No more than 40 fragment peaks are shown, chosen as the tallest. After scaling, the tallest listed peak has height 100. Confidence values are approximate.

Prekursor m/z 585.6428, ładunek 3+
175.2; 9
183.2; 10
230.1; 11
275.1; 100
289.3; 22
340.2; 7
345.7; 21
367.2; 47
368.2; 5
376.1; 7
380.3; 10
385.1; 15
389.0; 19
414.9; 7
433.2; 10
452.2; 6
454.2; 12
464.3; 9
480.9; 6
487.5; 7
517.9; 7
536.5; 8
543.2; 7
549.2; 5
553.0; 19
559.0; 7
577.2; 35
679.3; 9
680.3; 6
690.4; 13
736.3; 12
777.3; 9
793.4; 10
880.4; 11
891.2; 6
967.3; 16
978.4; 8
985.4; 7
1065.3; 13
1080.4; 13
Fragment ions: 367.2: b1; 577.2: b3; 289.3: b3^2; 345.7: b4^2; 389.0: y6^2 or b5^2; 553.0: precursor-H3PO4^3; 967.3: y10-H3PO4; 385.1: y3; 1065.3: y10; 690.4: b4; 736.3: y7-H3PO4; 454.2: y4-H3PO4; 880.4: y9-H3PO4; 793.4: y8-H3PO4; 433.2: b6^2; 175.2: y1; 777.3: y6; 679.3: y6-H3PO4; 464.3: b2; 340.2: y6-H3PO4^2; 891.2: y8; 452.2: b7-H2O^2; 549.2: a3
Proposed peptides:
1. (+229.16)-HPLLSSGGPQS(+79.97)PLR (prob. 0.95)
PTMs: a TMT 6/10/11-plex tag on the N-terminus and phosphorylation on S11; Formula: C71[13C]4H125N21[15N]O24P; Theoretical neutral mass: 1753.9079 Da; Error: -0.8 ppm; Cleavages seen: 8 of 13; Source protein: Calmodulin-regulated spectrin-associated protein 3 (CAMSAP3, Q9P1Y5); Protein positions: 358-371; Protein's organism: Homo sapiens

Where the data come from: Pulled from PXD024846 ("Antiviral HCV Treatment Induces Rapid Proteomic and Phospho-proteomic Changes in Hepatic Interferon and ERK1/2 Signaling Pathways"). Organism of origin: Homo sapiens. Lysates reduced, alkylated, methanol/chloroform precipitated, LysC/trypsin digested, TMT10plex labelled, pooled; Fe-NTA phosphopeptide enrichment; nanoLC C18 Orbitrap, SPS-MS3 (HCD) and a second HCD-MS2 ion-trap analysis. Acquired on Orbitrap Fusion. Expect fragment mass errors of up to 0.5 m/z.